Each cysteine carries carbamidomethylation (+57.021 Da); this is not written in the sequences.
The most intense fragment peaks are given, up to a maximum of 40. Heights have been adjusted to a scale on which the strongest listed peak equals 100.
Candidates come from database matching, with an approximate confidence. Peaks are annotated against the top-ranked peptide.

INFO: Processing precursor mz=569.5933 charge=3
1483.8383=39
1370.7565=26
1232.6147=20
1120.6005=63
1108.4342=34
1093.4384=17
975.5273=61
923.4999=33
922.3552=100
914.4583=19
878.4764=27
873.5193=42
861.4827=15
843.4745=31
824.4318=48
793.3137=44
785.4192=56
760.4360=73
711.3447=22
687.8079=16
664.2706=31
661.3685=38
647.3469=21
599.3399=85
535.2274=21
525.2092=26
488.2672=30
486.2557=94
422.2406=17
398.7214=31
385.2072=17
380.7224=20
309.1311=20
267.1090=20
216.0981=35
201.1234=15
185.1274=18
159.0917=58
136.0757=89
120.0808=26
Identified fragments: imm. W 159.0917 | y1 185.1274 | b3 309.1311 | y3 385.2072 | y4 486.2557 | b5 535.2274 | y5 599.3399 | b6 664.2706 | y6 785.4192 | b7 793.3137 | y7 914.4583 | b8 922.3552 | b9 1108.4342
Top hit: HGNPEEEEWLTAER(+10)
Probability correct: 99%
Formula: C66[13C]6H105N17[15N]4O27; Mass error: +0.5 ppm; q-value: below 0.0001; Observed mass: 1705.758 Da

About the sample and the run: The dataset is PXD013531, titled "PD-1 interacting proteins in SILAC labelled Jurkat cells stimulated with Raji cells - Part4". The sample material stems from Homo sapiens. Sample details: strain: Jurkat T cells with heavy-labelled Raji B cells; material: PD-1-OST affinity-purified complexes from cell lysate; extract: Strep-Tactin affinity purification. The proteins were cleaved with trypsin. Source instrument: Orbitrap Fusion Lumos. Multiply charged fragments may be listed at their singly charged m/z, since the data were charge-deconvoluted.